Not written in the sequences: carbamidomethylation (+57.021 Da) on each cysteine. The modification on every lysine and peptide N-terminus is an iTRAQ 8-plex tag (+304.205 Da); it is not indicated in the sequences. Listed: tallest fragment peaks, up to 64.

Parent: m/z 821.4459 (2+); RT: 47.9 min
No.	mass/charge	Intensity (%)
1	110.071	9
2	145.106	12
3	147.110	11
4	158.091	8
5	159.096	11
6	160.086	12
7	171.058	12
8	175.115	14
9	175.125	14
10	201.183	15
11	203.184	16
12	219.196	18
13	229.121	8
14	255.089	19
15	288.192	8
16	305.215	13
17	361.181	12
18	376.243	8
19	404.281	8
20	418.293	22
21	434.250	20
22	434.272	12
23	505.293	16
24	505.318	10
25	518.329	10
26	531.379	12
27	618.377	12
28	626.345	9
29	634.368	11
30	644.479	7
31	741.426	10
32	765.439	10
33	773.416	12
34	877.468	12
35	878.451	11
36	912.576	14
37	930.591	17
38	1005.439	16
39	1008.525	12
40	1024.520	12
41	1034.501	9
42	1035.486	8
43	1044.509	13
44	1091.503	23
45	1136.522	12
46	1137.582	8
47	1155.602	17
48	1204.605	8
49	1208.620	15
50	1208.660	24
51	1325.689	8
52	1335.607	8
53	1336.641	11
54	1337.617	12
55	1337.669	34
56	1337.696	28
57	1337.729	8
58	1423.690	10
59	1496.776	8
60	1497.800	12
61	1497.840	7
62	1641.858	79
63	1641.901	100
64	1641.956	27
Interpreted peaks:
175.115: y1 +R
634.368: y6
877.468: y8 +NE
1024.520: y9 +F
1208.660: y11 +AL
434.250: b1 +E
505.293: b2 +A
618.377: b3 +L
765.439: b4 +F
1008.525: b6 +NE
1155.602: b7 +F
1325.689: b9 +VA
158.091: y1-NH3
1137.582: b7-H2O
305.215: tag ion
Candidates, best first:
  EALFNEFVAAAR (confident)
Modified residues: only the fixed ones; Chemical formula: C68[13C]7H116N19[15N]O21; Monoisotopic mass: 1640.8829 Da; Matched intensity: 20%; Backbone bonds with an ion: 8 of 11; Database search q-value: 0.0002; Order not shown by the fragments: N5-E6, V8-A9

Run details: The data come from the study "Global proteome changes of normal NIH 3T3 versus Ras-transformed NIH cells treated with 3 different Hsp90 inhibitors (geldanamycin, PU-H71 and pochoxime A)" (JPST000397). Species: Mus musculus. The peptides result from digestion with trypsin. The mass spectrometer used for acquisition was TripleTOF 5600.